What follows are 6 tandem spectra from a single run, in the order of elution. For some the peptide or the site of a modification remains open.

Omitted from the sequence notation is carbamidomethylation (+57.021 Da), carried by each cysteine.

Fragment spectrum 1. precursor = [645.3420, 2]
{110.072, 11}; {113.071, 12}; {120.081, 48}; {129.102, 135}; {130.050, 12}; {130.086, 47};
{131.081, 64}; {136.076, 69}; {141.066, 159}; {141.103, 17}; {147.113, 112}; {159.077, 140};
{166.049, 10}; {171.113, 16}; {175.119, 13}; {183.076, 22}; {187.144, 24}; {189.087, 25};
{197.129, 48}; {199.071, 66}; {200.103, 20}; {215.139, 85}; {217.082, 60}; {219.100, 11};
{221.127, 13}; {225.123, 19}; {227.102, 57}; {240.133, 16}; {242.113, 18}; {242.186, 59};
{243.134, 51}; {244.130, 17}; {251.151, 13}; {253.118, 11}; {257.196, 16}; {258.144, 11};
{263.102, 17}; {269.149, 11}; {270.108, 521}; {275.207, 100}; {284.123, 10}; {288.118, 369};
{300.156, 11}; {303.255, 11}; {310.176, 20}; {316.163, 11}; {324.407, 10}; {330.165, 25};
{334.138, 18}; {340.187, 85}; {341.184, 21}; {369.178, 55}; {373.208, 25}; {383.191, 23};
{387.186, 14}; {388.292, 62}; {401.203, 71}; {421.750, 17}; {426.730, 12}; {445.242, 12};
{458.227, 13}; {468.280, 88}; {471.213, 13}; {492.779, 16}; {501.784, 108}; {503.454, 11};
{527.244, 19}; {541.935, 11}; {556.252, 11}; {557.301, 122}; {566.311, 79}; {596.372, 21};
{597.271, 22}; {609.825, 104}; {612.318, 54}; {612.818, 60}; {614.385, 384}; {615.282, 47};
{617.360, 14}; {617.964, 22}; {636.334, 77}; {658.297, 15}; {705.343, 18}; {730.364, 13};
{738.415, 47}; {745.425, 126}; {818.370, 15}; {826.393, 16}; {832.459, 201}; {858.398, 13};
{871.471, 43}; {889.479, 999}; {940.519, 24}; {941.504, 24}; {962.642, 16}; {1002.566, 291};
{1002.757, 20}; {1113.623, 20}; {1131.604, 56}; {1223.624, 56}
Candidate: ASELGSMPELKK (confidence 0.99)
Explained peaks: 129.102 -> y_1-H2O | 130.086 -> y_1-NH3 | 131.081 -> a_2 | 141.066 -> b_2-H2O | 147.113 -> y_1 | 159.077 -> b_2 | 171.113 -> internal-LG | 189.087 -> internal-SE-CO | 199.071 -> internal-SE-H2O | 215.139 -> internal-EL-CO | 217.082 -> internal-SE | 225.123 -> internal-EL-H2O | 227.102 -> internal-PE | 240.133 -> internal-LGS-H2O | 242.186 -> internal-LK | 243.134 -> internal-EL | 257.196 -> y_2-H2O | 258.144 -> internal-LGS | 270.108 -> b_3-H2O | 275.207 -> y_2 | 288.118 -> b_3 | 300.156 -> internal-ELG | 330.165 -> internal-SEL | 340.187 -> internal-PEL | 373.208 -> a_4 | 383.191 -> b_4-H2O | 387.186 -> internal-SELG | 388.292 -> y_3 | 401.203 -> b_4 | 445.242 -> y_8 2+ | 458.227 -> b_5 | 468.280 -> internal-PELK | 492.779 -> y_9-H2O 2+ | 501.784 -> y_9 2+ | 527.244 -> b_6-H2O | 557.301 -> y_10-H2O 2+ | 566.311 -> y_10 2+ | 596.372 -> y_5-H2O | 609.825 -> y_11 2+ | 614.385 -> y_5 | 636.334 -> prec-H2O 2+ | 745.425 -> y_6 | 832.459 -> y_7 | 871.471 -> y_8-H2O | 889.479 -> y_8 | 1002.566 -> y_9 | 1131.604 -> y_10

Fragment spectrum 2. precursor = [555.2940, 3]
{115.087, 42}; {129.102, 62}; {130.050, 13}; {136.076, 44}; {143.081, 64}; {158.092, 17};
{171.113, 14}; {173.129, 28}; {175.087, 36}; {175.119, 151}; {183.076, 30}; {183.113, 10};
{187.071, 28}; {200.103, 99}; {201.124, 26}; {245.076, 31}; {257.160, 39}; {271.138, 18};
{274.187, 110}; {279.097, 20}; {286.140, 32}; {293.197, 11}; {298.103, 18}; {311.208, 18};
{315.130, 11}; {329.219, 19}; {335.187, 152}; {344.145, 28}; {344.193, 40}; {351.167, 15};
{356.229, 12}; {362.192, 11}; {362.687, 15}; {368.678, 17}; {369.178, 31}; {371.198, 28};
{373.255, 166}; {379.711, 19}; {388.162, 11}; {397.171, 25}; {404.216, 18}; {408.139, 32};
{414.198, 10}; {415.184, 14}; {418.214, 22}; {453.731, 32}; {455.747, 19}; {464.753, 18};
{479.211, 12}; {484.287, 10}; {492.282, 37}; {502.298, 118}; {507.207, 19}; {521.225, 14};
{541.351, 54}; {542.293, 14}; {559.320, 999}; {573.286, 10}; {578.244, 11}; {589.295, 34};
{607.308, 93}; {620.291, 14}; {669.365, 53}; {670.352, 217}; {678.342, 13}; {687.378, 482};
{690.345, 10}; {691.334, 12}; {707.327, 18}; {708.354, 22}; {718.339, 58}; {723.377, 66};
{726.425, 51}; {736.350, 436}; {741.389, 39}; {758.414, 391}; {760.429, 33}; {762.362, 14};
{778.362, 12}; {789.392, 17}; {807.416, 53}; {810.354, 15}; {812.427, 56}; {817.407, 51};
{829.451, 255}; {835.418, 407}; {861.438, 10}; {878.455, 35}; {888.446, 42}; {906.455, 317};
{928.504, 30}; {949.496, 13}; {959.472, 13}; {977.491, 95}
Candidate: KSLYDEVAAQGEVVR (confidence 0.99)
Explained peaks: 115.087 -> internal-AA-CO | 136.076 -> immonium Y | 143.081 -> internal-AA | 158.092 -> y_1-NH3 | 171.113 -> internal-VA | 173.129 -> internal-SL-CO | 175.119 -> y_1 | 183.113 -> internal-SL-H2O | 187.071 -> internal-GE | 200.103 -> internal-AQ | 201.124 -> internal-SL | 245.076 -> internal-DE | 257.160 -> y_2-NH3 | 271.138 -> internal-AAQ | 274.187 -> y_2 | 279.097 -> internal-YD | 286.140 -> internal-GEV | 311.208 -> b_3-H2O | 315.130 -> internal-QGE | 329.219 -> b_3 | 335.187 -> y_6-H2O 2+ | 344.145 -> internal-DEV | 344.193 -> y_6 2+ | 356.229 -> y_3-NH3 | 368.678 -> b_6 2+ | 371.198 -> y_7-NH3 2+ | 373.255 -> y_3 | 379.711 -> y_7 2+ | 408.139 -> internal-YDE | 414.198 -> internal-QGEV | 415.184 -> internal-DEVA | 418.214 -> b_7 2+ | 453.731 -> b_8 2+ | 479.211 -> internal-SLYD | 484.287 -> y_4-H2O | 492.282 -> b_4 | 502.298 -> y_4 | 507.207 -> internal-YDEV | 521.225 -> internal-LYDE | 542.293 -> y_5-NH3 | 559.320 -> y_5 | 589.295 -> b_5-H2O | 607.308 -> b_5 | 669.365 -> y_6-H2O | 670.352 -> y_6-NH3 | 687.378 -> y_6 | 708.354 -> a_6 | 718.339 -> b_6-H2O | 736.350 -> b_6 | 741.389 -> y_7-NH3 | 758.414 -> y_7 | 812.427 -> y_8-NH3 | 817.407 -> b_7-H2O | 829.451 -> y_8 | 835.418 -> b_7 | 878.455 -> a_8 | 888.446 -> b_8-H2O | 906.455 -> b_8 | 949.496 -> a_9 | 977.491 -> b_9

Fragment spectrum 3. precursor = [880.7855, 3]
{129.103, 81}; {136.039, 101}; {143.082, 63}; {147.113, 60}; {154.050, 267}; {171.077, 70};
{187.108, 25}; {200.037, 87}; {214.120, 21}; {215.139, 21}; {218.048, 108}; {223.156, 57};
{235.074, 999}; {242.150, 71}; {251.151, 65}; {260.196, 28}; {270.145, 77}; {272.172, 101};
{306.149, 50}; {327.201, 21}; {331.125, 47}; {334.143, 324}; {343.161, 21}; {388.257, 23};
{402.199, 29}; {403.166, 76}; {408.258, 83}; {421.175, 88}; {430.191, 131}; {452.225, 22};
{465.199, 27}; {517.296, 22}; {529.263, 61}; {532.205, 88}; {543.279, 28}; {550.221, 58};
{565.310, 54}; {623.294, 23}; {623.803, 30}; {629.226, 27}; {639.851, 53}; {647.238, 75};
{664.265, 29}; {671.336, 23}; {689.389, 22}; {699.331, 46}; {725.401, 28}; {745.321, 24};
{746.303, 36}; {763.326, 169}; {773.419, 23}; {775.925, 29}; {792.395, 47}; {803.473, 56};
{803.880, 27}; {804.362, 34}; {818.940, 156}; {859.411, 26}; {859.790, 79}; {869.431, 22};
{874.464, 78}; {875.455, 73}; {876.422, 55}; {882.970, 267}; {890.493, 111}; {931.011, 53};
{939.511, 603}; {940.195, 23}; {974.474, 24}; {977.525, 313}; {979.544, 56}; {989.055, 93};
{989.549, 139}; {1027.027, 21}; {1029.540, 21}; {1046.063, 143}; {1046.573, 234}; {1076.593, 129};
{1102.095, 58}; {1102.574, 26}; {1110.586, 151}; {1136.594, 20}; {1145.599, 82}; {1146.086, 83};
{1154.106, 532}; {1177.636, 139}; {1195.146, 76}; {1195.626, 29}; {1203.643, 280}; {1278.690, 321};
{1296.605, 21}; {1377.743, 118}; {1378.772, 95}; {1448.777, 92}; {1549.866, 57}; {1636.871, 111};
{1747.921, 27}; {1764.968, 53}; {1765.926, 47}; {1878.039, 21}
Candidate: SM[+15.9949]VSENVIQSTAVTTVSSGTKEQIK (confidence 0.99)
Explained peaks: 129.103 -> y_1-H2O | 147.113 -> y_1 | 171.077 -> b_2-CH4SO | 187.108 -> internal-VS | 214.120 -> internal-NV | 235.074 -> b_2 | 242.150 -> internal-IQ | 260.196 -> y_2 | 270.145 -> b_3-CH4SO | 306.149 -> a_3 | 327.201 -> internal-NVI | 331.125 -> internal-SEN | 334.143 -> b_3 | 343.161 -> internal-ENV | 388.257 -> y_3 | 403.166 -> b_4-H2O | 421.175 -> b_4 | 430.191 -> internal-VSEN | 517.296 -> y_4 | 532.205 -> b_5-H2O | 550.221 -> b_5 | 639.851 -> y_12 2+ | 647.238 -> b_6-NH3 | 664.265 -> b_6 | 689.389 -> y_13 2+ | 699.331 -> b_7-CH4SO | 745.321 -> b_7-H2O | 746.303 -> b_7-NH3 | 763.326 -> b_7 | 803.473 -> y_7 | 818.940 -> y_16 2+ | 874.464 -> y_17-NH3 2+ | 876.422 -> b_8 | 882.970 -> y_17 2+ | 890.493 -> y_8 | 931.011 -> y_18-NH3 2+ | 939.511 -> y_18 2+ | 977.525 -> y_9 | 989.055 -> y_19 2+ | 989.549 -> y_19 2+ 13C | 1046.063 -> y_20 2+ | 1046.573 -> y_20 2+ 13C | 1076.593 -> y_10 | 1102.095 -> y_21-NH3 2+ | 1110.586 -> y_21 2+ | 1145.599 -> y_22-NH3 2+ | 1154.106 -> y_22 2+ | 1177.636 -> y_11 | 1195.146 -> y_23-NH3 2+ | 1203.643 -> y_23 2+ | 1278.690 -> y_12 | 1377.743 -> y_13 | 1448.777 -> y_14 | 1549.866 -> y_15 | 1636.871 -> y_16 | 1747.921 -> y_17-NH3 | 1878.039 -> y_18

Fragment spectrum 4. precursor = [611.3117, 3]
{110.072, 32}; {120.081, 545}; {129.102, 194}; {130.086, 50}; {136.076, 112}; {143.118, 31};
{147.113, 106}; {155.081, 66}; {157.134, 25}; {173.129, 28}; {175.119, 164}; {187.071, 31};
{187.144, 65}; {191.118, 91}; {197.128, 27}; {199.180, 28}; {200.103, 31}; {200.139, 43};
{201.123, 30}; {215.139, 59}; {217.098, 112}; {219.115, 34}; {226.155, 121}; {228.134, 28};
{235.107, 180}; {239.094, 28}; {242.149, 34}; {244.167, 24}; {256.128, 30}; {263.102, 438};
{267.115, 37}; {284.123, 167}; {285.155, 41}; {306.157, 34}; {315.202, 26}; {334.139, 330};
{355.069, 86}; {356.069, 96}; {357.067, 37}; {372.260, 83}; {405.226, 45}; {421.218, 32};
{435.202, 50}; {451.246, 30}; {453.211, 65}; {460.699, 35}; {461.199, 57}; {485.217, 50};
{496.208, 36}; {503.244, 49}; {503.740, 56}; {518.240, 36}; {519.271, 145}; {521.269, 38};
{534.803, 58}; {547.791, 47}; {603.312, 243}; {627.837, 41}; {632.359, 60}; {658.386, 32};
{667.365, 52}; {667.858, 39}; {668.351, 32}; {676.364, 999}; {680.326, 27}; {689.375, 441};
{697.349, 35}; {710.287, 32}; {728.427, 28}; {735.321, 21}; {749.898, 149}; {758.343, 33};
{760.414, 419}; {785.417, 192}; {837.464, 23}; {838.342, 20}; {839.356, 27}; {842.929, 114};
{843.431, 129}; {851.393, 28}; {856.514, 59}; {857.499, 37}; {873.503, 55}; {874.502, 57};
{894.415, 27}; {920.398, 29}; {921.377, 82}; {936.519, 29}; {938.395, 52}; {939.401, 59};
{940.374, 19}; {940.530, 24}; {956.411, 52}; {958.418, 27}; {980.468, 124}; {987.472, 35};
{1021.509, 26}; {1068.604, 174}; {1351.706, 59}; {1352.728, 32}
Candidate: FDAFPGEPDKELNPKK (confidence 0.98)
Explained peaks: 120.081 -> immonium F | 129.102 -> y_1-H2O | 130.086 -> y_1-NH3 | 147.113 -> y_1 | 155.081 -> internal-PG | 187.071 -> internal-DA | 191.118 -> internal-AF-CO | 200.139 -> internal-LN-CO | 219.115 -> internal-AF | 226.155 -> internal-PK | 228.134 -> internal-LN | 235.107 -> a_2 | 263.102 -> b_2 | 284.123 -> internal-PGE | 334.139 -> b_3 | 372.260 -> y_3 | 534.803 -> y_9 2+ | 627.837 -> y_11 2+ | 667.365 -> y_12-H2O 2+ | 676.364 -> y_12 2+ | 697.349 -> internal-PDKELN | 728.427 -> y_6 | 749.898 -> y_13 2+ | 785.417 -> y_14 2+ | 842.929 -> y_15 2+ | 843.431 -> y_15 2+ 13C | 1068.604 -> y_9

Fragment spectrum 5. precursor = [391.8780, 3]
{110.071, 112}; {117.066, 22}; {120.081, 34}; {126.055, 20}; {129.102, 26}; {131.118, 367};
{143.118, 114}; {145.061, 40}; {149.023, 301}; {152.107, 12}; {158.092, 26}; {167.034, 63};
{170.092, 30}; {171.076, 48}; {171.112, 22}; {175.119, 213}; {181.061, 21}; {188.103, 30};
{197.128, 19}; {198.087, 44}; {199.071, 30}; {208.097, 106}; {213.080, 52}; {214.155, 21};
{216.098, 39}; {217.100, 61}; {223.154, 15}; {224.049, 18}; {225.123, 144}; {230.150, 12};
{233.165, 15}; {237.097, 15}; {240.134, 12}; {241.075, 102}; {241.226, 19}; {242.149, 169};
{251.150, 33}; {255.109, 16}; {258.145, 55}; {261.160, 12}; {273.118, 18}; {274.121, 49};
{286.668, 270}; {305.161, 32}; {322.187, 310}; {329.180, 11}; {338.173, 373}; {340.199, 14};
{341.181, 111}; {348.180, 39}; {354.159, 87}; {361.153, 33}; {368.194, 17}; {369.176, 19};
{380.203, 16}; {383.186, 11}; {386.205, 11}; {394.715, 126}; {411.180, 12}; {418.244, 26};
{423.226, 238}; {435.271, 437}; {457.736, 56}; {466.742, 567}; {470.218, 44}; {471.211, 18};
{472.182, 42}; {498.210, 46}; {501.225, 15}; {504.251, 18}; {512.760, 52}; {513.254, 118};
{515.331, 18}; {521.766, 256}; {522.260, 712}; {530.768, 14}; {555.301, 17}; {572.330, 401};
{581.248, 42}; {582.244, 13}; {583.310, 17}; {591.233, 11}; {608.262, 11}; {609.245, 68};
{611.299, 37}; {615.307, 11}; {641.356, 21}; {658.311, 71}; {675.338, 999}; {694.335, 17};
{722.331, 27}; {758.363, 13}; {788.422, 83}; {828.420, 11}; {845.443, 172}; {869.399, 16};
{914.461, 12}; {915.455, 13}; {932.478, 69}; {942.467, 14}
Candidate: [+42.0106]-AKSGLEEEIR (confidence 0.60); other (confidence 0.40)
Explained peaks: 158.092 -> y_1-NH3 | 175.119 -> y_1 | 214.155 -> a_2 | 225.123 -> b_2-NH3 | 242.149 -> b_2 | 258.145 -> internal-SGL | 329.180 -> b_3 | 338.173 -> y_5 2+ | 368.194 -> b_4-H2O | 369.176 -> b_4-NH3 | 386.205 -> b_4 | 394.715 -> y_6 2+ | 423.226 -> y_7 2+ | 457.736 -> y_8-H2O 2+ | 466.742 -> y_8 2+ | 501.225 -> internal-LEEE | 611.299 -> b_6-NH3 | 658.311 -> y_5-NH3 | 675.338 -> y_5 | 788.422 -> y_6 | 828.420 -> y_7-NH3 | 845.443 -> y_7 | 869.399 -> b_8-NH3 | 914.461 -> y_8-H2O | 915.455 -> y_8-NH3 | 932.478 -> y_8

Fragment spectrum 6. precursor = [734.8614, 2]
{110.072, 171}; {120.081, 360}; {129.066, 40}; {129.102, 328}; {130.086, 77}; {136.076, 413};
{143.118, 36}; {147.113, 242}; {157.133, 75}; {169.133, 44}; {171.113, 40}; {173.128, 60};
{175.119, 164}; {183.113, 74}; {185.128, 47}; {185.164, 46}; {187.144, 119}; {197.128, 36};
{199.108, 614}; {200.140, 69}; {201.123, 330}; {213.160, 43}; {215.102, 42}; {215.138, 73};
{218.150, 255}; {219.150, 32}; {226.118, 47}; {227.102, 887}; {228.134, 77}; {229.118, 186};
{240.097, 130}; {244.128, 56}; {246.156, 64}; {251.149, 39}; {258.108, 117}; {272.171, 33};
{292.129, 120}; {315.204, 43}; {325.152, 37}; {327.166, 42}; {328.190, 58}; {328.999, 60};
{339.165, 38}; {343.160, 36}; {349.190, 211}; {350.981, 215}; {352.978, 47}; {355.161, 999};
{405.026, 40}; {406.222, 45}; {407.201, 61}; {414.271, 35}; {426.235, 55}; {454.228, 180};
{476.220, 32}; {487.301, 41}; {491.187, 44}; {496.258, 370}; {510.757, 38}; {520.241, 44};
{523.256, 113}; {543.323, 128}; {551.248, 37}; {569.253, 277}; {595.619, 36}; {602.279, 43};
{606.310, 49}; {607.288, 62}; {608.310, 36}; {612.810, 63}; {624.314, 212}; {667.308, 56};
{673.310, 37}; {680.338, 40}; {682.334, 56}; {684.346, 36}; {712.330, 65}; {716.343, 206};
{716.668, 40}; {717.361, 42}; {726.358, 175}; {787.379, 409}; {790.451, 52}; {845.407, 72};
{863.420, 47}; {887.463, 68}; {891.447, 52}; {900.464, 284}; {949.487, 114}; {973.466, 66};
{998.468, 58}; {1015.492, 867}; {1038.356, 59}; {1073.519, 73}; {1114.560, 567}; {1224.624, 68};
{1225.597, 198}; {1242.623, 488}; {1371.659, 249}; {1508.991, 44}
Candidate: PEQVDLYQFMAK (confidence 0.99)
Explained peaks: 120.081 -> immonium F | 129.102 -> y_1-H2O | 130.086 -> y_1-NH3 | 136.076 -> immonium Y | 147.113 -> y_1 | 199.108 -> a_2 | 200.140 -> y_2-H2O | 201.123 -> y_2-NH3 | 215.102 -> internal-VD | 218.150 -> y_2 | 227.102 -> b_2 | 228.134 -> internal-QV | 229.118 -> internal-DL | 240.097 -> internal-EQ-H2O | 258.108 -> internal-EQ | 292.129 -> internal-YQ | 327.166 -> a_3 | 343.160 -> internal-QVD | 349.190 -> y_3 | 355.161 -> b_3 | 426.235 -> a_4 | 454.228 -> b_4 | 496.258 -> y_4 | 520.241 -> internal-DLYQ | 551.248 -> b_5-H2O | 569.253 -> b_5 | 607.288 -> y_5-NH3 | 612.810 -> y_10-H2O 2+ | 624.314 -> y_5 | 682.334 -> b_6 | 787.379 -> y_6 | 845.407 -> b_7 | 900.464 -> y_7 | 973.466 -> b_8 | 998.468 -> y_8-NH3 | 1015.492 -> y_8 | 1114.560 -> y_9 | 1225.597 -> y_10-NH3 | 1242.623 -> y_10 | 1371.659 -> y_11

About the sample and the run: Sampled organism(s): Homo sapiens. Fragmented by HCD.